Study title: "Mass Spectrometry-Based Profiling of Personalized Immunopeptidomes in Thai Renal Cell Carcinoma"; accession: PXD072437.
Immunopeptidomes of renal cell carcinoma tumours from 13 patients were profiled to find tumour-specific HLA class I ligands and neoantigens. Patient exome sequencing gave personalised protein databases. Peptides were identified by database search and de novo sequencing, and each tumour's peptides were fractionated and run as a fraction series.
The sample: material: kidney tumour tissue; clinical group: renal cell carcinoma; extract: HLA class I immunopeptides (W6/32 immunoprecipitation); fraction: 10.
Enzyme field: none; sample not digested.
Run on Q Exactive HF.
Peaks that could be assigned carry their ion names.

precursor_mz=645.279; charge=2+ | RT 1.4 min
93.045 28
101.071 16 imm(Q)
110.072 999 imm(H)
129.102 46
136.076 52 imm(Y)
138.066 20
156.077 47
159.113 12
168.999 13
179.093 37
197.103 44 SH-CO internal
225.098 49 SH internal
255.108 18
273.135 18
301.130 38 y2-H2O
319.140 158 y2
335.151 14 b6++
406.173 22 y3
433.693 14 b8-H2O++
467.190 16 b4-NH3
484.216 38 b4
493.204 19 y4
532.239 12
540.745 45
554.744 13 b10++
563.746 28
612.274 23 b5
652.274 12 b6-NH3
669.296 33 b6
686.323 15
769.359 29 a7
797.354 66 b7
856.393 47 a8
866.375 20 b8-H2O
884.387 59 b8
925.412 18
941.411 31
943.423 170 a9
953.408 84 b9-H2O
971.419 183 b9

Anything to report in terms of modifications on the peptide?
Yes, the following: cyclisation to pyroglutamate on the N-terminus.

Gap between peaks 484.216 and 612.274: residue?
Gap 128.058: glutamine (Q), residue mass 128.059.

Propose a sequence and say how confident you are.
(-17.03)-QTDRQGQSSHY
How sure: almost certain, 99%

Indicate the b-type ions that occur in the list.
b4, b5, b6, b7, b8, b9 and b10.